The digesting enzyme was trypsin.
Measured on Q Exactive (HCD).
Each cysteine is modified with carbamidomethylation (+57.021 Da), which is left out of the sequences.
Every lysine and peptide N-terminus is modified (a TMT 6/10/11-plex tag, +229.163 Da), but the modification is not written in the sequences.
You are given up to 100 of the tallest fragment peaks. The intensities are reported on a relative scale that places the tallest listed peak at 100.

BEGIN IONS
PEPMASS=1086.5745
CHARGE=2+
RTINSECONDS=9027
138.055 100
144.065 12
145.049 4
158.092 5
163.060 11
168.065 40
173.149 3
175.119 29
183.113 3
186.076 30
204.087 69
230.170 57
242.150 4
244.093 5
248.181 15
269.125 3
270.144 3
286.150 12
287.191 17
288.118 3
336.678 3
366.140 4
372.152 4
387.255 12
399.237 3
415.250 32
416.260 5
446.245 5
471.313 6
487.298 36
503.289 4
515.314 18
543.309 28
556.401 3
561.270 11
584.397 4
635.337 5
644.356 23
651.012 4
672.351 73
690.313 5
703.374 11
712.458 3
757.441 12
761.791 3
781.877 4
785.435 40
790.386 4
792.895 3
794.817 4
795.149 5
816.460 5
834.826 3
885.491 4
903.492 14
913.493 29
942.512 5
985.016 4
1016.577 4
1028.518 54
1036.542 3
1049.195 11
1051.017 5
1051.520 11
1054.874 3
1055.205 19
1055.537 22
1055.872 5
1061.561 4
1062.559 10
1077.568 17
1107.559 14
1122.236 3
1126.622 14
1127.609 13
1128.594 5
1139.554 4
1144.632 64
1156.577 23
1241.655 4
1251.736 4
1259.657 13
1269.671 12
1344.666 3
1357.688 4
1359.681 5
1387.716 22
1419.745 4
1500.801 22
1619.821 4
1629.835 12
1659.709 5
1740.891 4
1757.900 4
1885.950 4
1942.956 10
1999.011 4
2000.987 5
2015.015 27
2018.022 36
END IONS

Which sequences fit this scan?
GQQEIQDQLSLSEALQR 0.99

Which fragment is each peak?
y1-NH3 (158.09) | y1 (175.12) | cleaved tag (230.17) | int. IQ (242.15) | int. QD (244.09) | y2-NH3 (286.15) | b1 (287.19) | int. SEA (288.12) | int. QDQ (372.15) | a2 (387.26) | y3-NH3 (399.24) | b2 (415.25) | y3 (416.26) | y4 (487.30) | a3 (515.31) | b3 (543.31) | a4 (644.36) | b4 (672.35) | y6 (703.37) | a5 (757.44) | b5 (785.44) | y7 (816.46) | y8 (903.49) | b6 (913.49) | y9 (1016.58) | b7 (1028.52) | precursor-H2O++ (1077.57) | y10-H2O (1126.62) | y10-NH3 (1127.61) | b8-NH3 (1139.55) | y10 (1144.63) | b8 (1156.58) | y11-H2O (1241.66) | y11 (1259.66) | b9 (1269.67) | y12 (1387.72) | y13 (1500.80) | y14 (1629.84) | y15 (1757.90) | y16 (1885.95)

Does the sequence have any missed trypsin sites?
None.

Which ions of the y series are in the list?
y1, y3, y4, y6, y7, y8, y9, y10, y11, y12, y13, y14, y15 and y16.

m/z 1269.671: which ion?
For m/z 1269.671, the assignment is b9: the first 9 residues (GQQEIQDQL), charge 1+.

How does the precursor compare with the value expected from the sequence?
The error is -1.9 ppm, given a calculated m/z of 1086.5765.